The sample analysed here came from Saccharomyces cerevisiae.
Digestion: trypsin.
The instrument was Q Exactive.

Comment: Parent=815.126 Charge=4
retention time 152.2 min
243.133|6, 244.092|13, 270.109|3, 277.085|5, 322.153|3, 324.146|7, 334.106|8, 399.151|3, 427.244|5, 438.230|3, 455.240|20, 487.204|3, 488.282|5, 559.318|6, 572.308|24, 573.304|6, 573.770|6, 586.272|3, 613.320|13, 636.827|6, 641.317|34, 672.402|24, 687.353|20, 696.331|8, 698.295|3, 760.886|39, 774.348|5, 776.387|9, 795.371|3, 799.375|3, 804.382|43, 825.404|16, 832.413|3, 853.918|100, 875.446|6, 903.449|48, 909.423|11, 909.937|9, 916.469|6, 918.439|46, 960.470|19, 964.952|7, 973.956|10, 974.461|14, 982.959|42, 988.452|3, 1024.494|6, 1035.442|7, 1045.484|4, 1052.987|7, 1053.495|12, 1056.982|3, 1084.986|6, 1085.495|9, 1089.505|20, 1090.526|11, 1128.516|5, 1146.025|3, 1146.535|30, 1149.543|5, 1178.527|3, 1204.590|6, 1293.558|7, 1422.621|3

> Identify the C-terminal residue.
R (arginine).

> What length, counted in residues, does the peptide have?
Residues: 28.

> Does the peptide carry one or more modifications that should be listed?
The answer is yes: oxidation on M11.

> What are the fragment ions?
{"853.918": "y15^2+", "903.449": "b7", "918.439": "y16^2+", "804.382": "b6", "982.959": "y17^2+", "760.886": "y13^2+", "641.317": "b5", "1146.535": "b10", "672.402": "y6", "572.308": "y10^2+", "1089.505": "b9", "687.353": "y12^2+", "455.240": "b4", "960.470": "b8", "825.404": "y14^2+", "974.461": "y17-H2O^2+ iso1", "244.092": "internal-GEG", "613.320": "a5", "1053.495": "y19-CH4SO^2+ iso1", "973.956": "y17-H2O^2+", "1085.495": "y19^2+ iso1", "776.387": "a6", "334.106": "internal-EGM(ox)", "1293.558": "b11", "1052.987": "y19-CH4SO^2+", "324.146": "internal-HW", "573.770": "b10^2+", "636.827": "y11^2+", "1084.986": "y19^2+", "243.133": "internal-LE", "559.318": "y5", "916.469": "y8", "277.085": "internal-M(ox)E", "488.282": "y4", "427.244": "a4", "1128.516": "b10-H2O", "586.272": "internal-VHWY", "487.204": "internal-HWY", "1422.621": "b12"}

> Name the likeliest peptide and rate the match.
AFVHWYVGEGM(ox)EEGEFTEAREDLAALER, near certain

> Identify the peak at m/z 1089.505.
m/z 1089.505: b9, the first 9 residues (AFVHWYVGE), charge 1+.

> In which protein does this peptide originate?
Tubulin alpha-1 chain (TUB1, P09733), residues 404 to 431 (not unique: other genes encoding it, 1).

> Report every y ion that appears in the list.
y4, y5, y6, y8, y10, y11, y12, y13, y14, y15, y16, y17 and y19.